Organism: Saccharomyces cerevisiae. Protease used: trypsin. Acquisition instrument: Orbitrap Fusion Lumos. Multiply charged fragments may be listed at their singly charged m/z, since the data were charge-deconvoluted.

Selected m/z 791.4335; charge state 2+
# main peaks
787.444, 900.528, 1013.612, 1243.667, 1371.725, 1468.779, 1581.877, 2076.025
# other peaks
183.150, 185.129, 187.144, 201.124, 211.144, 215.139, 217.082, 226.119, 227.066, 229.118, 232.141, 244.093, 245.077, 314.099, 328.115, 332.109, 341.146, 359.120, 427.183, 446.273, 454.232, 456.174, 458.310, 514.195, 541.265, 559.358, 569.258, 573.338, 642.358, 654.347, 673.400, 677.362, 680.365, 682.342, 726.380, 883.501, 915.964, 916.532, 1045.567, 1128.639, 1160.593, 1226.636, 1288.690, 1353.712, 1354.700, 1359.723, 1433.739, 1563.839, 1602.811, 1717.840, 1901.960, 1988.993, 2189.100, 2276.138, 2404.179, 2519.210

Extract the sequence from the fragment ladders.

The neutral mass is 1580.852 Da for the 2+ precursor at m/z 791.4335.

y ions read from the C-terminal end; the starting point is water plus a proton (19.018):
y 446.273: +427.255 = an unassigned stretch
y 559.358: +113.085 = L/I
y 673.400: +114.042 = N
y 787.444: +114.044 = N
y 900.528: +113.084 = L/I
y 1013.612: +113.084 = L/I
y 1128.639: +115.027 = D
y 1243.667: +115.028 = D
y 1371.725: +128.058 = Q
y 1468.779: +97.054 = P
What is left from the last y ion to MH+: 113.08 = L/I

b ions, from the N-terminus, starting at a proton (1.007):
b2 211.144: +210.137 = possibly L/I + P (order not shown)
b4 454.232: +243.088 = possibly D + Q, or E + N, or G + W (order not shown)
b5 569.258: +115.026 = D
b6 682.342: +113.084 = L/I

Reading, N- to C-terminus: LPQDDLLNNL{427.255} (unresolved stretches are given as masses). Read L as L or I.

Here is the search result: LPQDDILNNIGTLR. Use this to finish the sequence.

- GTLR: calculated 427.254, observed 427.255
Total: 1580.852 Da calculated, 1580.852 Da from the precursor.

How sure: 0.99
Annotation:
y13	1468.779
y8	900.528
y11	1243.667
y12	1371.725
y7	787.444
y9	1013.612
y10	1128.639
y4	446.273
int PQDD	456.174
int PQ	226.119
b5	569.258
y6	673.400
y12-17	1354.700
y13-17^2+	726.380
int PQD	341.146
a2	183.150
int TL-28	187.144
a6	654.347
b2	211.144
y12-18^2+	677.362
y12-18	1353.712
int DI-28	201.124
y5	559.358
int TL	215.139
a5	541.265
b6	682.342
y11-17	1226.636
int DI	229.118
b4	454.232
y8-17	883.501
int QDD	359.120
int QD	244.093